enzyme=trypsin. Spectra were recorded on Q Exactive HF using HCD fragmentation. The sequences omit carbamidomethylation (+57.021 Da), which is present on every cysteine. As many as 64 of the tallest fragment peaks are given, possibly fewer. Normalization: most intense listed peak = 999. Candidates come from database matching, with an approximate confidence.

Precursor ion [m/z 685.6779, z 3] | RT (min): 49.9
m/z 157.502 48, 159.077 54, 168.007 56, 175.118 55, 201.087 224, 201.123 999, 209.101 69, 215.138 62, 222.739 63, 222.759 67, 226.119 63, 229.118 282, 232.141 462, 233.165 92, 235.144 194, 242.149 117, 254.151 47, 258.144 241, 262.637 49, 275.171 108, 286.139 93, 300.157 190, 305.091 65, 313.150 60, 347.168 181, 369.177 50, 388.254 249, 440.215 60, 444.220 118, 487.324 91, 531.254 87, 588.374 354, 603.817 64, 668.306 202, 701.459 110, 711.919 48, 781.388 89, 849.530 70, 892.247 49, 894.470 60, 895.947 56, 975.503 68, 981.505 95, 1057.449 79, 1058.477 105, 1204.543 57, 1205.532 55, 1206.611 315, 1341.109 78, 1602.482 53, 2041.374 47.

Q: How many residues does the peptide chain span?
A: Residue count: 19.

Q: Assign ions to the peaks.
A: 175.118 [y1], 232.141 [y2], 347.168 [y3], 444.220 [y4], 531.254 [y5], 668.306 [y6], 781.388 [y7], 894.470 [y8], 981.505 [y9], 1206.611 [y11], 603.817 [y11(2+)], 229.118 [b2], 286.139 [b3], 369.177 [b4-H2O], 440.215 [b5-H2O], 201.123 [a2], 258.144 [a3], 159.077 [internal GT], 201.087 [internal AE], 226.119 [internal PQ], 300.157 [internal AEV], 313.150 [internal PQS]

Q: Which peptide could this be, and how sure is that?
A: DLGTAEVYPQSLIHSPN[Deamidated]GR
Probability correct: 99%
Alternative assignments: none